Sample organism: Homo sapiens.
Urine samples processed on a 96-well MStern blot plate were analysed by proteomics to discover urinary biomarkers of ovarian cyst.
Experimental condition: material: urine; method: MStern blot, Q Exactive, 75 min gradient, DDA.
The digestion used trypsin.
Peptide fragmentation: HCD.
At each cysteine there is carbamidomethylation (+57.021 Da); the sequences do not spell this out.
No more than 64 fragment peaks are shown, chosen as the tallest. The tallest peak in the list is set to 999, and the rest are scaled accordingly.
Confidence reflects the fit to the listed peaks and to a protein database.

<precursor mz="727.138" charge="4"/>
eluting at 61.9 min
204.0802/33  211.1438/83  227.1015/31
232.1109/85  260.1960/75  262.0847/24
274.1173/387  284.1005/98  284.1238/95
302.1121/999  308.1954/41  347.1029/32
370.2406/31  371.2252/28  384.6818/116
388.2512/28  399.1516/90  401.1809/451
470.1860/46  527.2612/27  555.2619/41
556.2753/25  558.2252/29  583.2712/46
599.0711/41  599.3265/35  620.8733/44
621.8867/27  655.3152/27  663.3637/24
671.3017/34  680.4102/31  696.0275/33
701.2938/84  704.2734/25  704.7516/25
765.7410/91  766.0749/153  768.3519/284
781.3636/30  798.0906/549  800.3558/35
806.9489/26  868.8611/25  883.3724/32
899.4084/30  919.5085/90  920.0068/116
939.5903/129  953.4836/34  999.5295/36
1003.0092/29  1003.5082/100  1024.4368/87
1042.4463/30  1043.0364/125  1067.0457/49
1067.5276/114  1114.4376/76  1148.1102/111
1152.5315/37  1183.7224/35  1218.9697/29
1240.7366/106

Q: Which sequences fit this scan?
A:
* DWVIPPISCPENEKGPFPKNLVQIK	99%

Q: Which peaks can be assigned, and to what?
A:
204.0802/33[unassigned]  211.1438/83[int IP]  227.1015/31[int PE]
232.1109/85[unassigned]  260.1960/75[y2]  262.0847/24[unassigned]
274.1173/387[a2]  284.1005/98[b2-H2O]  284.1238/95[unassigned]
302.1121/999[b2]  308.1954/41[int IPP]  347.1029/32[unassigned]
370.2406/31[y3-H2O]  371.2252/28[y3-NH3]  384.6818/116[unassigned]
388.2512/28[y3]  399.1516/90[unassigned]  401.1809/451[b3]
470.1860/46[int PENE]  527.2612/27[unassigned]  555.2619/41[unassigned]
556.2753/25[unassigned]  558.2252/29[unassigned]  583.2712/46[unassigned]
599.0711/41[unassigned]  599.3265/35[unassigned]  620.8733/44[y11 2+]
621.8867/27[unassigned]  655.3152/27[unassigned]  663.3637/24[unassigned]
671.3017/34[unassigned]  680.4102/31[int PKNLVQ]  696.0275/33[unassigned]
701.2938/84[unassigned]  704.2734/25[unassigned]  704.7516/25[unassigned]
765.7410/91[y20 3+]  766.0749/153[y20 3+ 13C]  768.3519/284[unassigned]
781.3636/30[unassigned]  798.0906/549[y21 3+]  800.3558/35[unassigned]
806.9489/26[unassigned]  868.8611/25[unassigned]  883.3724/32[unassigned]
899.4084/30[unassigned]  919.5085/90[y16 2+]  920.0068/116[y16 2+ 13C]
939.5903/129[y8]  953.4836/34[unassigned]  999.5295/36[y17 2+]
1003.0092/29[unassigned]  1003.5082/100[unassigned]  1024.4368/87[unassigned]
1042.4463/30[unassigned]  1043.0364/125[y18 2+]  1067.0457/49[unassigned]
1067.5276/114[unassigned]  1114.4376/76[unassigned]  1148.1102/111[y20 2+]
1152.5315/37[unassigned]  1183.7224/35[y10]  1218.9697/29[unassigned]
1240.7366/106[y11]

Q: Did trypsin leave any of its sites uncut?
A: 2, on the C-terminal side of K14 and K19.

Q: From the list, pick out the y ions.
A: y2, y3, y8, y10, y11, y16, y17, y18, y20 and y21.

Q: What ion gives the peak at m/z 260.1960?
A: m/z 260.1960: y2, the last 2 residues (IK), charge 1+.

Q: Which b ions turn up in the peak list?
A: b2 and b3.